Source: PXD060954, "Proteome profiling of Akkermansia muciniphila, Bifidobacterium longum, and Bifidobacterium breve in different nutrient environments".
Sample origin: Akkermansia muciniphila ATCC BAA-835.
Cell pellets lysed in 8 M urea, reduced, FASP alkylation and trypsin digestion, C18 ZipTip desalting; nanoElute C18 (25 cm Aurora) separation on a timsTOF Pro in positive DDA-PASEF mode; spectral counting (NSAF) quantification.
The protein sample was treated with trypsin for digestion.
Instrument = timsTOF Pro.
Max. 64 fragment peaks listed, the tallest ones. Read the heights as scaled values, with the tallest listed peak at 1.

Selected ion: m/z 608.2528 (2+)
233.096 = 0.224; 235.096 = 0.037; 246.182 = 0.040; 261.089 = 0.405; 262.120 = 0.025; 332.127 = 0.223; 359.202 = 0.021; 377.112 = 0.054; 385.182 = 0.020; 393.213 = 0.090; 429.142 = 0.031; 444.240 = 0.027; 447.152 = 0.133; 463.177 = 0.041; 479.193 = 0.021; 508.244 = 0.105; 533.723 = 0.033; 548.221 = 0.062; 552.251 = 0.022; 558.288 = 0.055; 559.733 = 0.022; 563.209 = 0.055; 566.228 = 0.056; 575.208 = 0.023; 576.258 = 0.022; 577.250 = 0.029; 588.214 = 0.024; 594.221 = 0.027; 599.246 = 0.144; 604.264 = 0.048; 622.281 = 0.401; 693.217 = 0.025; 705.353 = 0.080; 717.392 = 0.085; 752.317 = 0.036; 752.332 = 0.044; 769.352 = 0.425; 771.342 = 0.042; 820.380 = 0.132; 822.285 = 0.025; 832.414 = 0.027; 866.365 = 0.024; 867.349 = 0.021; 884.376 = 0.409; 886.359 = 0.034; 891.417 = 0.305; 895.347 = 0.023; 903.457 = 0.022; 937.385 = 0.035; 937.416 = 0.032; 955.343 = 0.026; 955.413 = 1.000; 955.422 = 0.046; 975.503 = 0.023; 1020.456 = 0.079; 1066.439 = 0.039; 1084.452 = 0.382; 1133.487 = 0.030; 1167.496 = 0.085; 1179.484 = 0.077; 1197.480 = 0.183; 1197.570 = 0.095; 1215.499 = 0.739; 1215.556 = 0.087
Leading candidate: MEADFNDM[Oxidation]VK - 99%
Theoretical neutral mass: 1214.4948 Da
Precursor mass error: -3.1 ppm
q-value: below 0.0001
Source protein: Outer membrane chaperone Skp (OmpH) (Amuc_0405, B2UND1)
Residues the ladder does not order: V9-K10
Peak labels:
233.096 = 0.224 [a(2)]; 235.096 = 0.037 [unknown]; 246.182 = 0.040 [y(2)]; 261.089 = 0.405 [b(2)]; 262.120 = 0.025 [unknown]; 332.127 = 0.223 [b(3)]; 359.202 = 0.021 [unknown]; 377.112 = 0.054 [internal NDM[Oxidation]]; 385.182 = 0.020 [y(6)++]; 393.213 = 0.090 [y(3)]; 429.142 = 0.031 [b(4)-H2O]; 444.240 = 0.027 [unknown]; 447.152 = 0.133 [b(4)]; 463.177 = 0.041 [unknown]; 479.193 = 0.021 [unknown]; 508.244 = 0.105 [y(4)]; 533.723 = 0.033 [y(9)-H2O++]; 548.221 = 0.062 [unknown]; 552.251 = 0.022 [unknown]; 558.288 = 0.055 [y(5)-CH4SO]; 559.733 = 0.022 [unknown]; 563.209 = 0.055 [unknown]; 566.228 = 0.056 [a(5)]; 575.208 = 0.023 [unknown]; 576.258 = 0.022 [precursor-CH4SO++]; 577.250 = 0.029 [unknown]; 588.214 = 0.024 [unknown]; 594.221 = 0.027 [b(5)]; 599.246 = 0.144 [precursor-H2O++]; 604.264 = 0.048 [unknown]; 622.281 = 0.401 [y(5)]; 693.217 = 0.025 [unknown]; 705.353 = 0.080 [y(6)-CH4SO]; 717.392 = 0.085 [unknown]; 752.317 = 0.036 [unknown]; 752.332 = 0.044 [y(6)-NH3]; 769.352 = 0.425 [y(6)]; 771.342 = 0.042 [unknown]; 820.380 = 0.132 [y(7)-CH4SO]; 822.285 = 0.025 [unknown]; 832.414 = 0.027 [unknown]; 866.365 = 0.024 [y(7)-H2O]; 867.349 = 0.021 [y(7)-NH3]; 884.376 = 0.409 [y(7)]; 886.359 = 0.034 [unknown]; 891.417 = 0.305 [y(8)-CH4SO]; 895.347 = 0.023 [unknown]; 903.457 = 0.022 [unknown]; 937.385 = 0.035 [unknown]; 937.416 = 0.032 [y(8)-H2O]; 955.343 = 0.026 [unknown]; 955.413 = 1.000 [unknown]; 955.422 = 0.046 [y(8)]; 975.503 = 0.023 [unknown]; 1020.456 = 0.079 [y(9)-CH4SO]; 1066.439 = 0.039 [y(9)-H2O]; 1084.452 = 0.382 [y(9)]; 1133.487 = 0.030 [unknown]; 1167.496 = 0.085 [unknown]; 1179.484 = 0.077 [unknown]; 1197.480 = 0.183 [unknown]; 1197.570 = 0.095 [unknown]; 1215.499 = 0.739 [precursor]; 1215.556 = 0.087 [unknown]